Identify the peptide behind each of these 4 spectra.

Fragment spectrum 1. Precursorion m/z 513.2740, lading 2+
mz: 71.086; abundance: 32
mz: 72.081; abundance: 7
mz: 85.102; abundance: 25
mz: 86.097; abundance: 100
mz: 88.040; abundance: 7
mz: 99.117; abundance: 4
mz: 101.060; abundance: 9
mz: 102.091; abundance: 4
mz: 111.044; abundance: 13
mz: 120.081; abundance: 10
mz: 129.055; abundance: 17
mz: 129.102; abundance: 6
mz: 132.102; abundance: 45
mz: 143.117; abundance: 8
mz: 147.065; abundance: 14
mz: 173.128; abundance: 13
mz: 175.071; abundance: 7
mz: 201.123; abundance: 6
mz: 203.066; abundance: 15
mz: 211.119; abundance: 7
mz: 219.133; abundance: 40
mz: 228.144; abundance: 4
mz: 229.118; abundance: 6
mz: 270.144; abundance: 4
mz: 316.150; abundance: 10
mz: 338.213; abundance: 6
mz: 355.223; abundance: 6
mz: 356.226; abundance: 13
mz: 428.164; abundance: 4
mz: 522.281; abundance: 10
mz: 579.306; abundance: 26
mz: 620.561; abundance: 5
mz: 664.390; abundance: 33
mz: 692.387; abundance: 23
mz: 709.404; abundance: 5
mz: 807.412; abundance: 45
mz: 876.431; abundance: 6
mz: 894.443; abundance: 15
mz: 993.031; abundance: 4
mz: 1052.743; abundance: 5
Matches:
1. ARFFGIDSL (prob. 99%)
Modifications: none | Cleavages seen: 6 of 8 | Protein match: BTB/POZ domain-containing protein KCTD9 (KCTD9, Q7L273) | Location: 172-180 | Observed mass: 1024.533 Da
Assignments:
immonium L/I 86.097
immonium D 88.040
immonium F 120.081
y1 132.102
int DS-CO 175.071
y2-H2O 201.123
int DS 203.066
b2-NH3 211.119
y2 219.133
b2 228.144
int ID 229.118
y3-H2O 316.150
b4 522.281
b5 579.306
a6 664.390
b6 692.387
b7 807.412
b8-H2O 876.431
b8 894.443

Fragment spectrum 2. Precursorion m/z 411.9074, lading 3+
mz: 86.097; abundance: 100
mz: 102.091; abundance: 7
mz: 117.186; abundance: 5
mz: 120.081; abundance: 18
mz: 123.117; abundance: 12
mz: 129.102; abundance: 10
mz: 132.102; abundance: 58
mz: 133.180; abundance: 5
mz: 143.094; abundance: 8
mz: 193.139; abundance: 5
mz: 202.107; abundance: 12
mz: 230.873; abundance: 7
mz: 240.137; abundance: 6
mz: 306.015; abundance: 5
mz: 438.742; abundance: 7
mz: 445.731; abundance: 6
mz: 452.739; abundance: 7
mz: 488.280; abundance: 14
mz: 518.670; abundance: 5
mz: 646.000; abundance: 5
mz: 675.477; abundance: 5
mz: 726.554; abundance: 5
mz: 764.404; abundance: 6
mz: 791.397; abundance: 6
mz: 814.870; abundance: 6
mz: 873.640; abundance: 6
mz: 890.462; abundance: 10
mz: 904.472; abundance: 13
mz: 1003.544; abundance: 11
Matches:
1. KEKEFELVVL (prob. 90%)
Modifications: none | Cleavages seen: 4 of 9 | Protein match: ATP-sensitive inward rectifier potassium channel 15 (KCNJ15, Q99712) | Location: 273-282 | Observed mass: 1232.700 Da
Assignments:
immonium L/I 86.097
immonium F 120.081
y1 132.102
b2-H2O 240.137
b7²⁺ 452.739
b6 791.397
b7 904.472
b8 1003.544

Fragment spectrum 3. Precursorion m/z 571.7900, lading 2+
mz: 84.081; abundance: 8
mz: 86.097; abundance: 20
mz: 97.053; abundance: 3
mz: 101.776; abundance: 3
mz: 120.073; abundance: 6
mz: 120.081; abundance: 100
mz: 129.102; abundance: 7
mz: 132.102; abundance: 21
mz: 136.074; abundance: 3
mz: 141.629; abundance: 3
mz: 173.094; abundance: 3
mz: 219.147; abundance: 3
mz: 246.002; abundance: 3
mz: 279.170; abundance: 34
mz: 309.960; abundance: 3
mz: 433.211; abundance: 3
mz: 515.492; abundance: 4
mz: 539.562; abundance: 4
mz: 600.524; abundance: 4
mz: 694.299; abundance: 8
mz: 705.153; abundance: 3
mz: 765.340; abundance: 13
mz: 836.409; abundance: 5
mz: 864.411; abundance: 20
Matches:
1. KESSFDAVFL (prob. 90%)
Modifications: none | Cleavages seen: 4 of 9 | Observed mass: 1141.565 Da
Assignments:
immonium K-NH3 84.081
immonium L/I 86.097
immonium F 120.081
y1 132.102
y2 279.170
b6 694.299
b7 765.340
a8 836.409
b8 864.411

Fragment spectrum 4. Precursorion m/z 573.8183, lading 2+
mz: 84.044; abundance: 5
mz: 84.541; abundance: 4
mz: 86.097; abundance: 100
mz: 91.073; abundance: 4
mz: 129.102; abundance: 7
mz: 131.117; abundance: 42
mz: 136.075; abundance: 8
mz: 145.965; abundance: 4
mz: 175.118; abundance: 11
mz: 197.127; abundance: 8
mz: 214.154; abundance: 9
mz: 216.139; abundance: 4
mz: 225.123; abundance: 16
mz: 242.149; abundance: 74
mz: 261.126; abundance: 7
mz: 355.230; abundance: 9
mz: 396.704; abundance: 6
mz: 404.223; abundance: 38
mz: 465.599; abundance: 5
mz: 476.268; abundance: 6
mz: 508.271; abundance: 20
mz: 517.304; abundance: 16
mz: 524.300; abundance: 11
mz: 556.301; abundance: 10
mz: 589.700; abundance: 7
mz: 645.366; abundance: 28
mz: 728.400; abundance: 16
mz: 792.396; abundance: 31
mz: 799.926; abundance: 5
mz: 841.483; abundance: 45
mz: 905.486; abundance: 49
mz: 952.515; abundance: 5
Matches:
1. QILM[Oxidation]QQTLR (prob. 95%)
Modifications: oxidation on M4 | Cleavages seen: 5 of 8 | Protein match: Sodium/hydrogen exchanger 8 (SLC9A8, Q9Y2E8) | Location: 344-352 | Observed mass: 1145.622 Da
Assignments:
immonium Q-NH3 84.044
immonium L/I 86.097
y1 175.118
a2 214.154
b2-NH3 225.123
b2 242.149
int LM[Oxidation] 261.126
b3 355.230
y6²⁺ 396.704
y4 517.304
y5 645.366
y6-CH4SO 728.400
y6 792.396
y7-CH4SO 841.483
y7 905.486

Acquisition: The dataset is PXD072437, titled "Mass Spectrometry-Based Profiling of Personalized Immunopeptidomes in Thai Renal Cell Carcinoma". Sample species: Homo sapiens. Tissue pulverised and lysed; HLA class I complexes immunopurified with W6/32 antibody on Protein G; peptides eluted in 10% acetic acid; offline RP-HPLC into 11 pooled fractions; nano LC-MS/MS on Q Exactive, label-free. Proteolytic digestion was not part of the sample preparation. Note that the instrument was Q Exactive HF.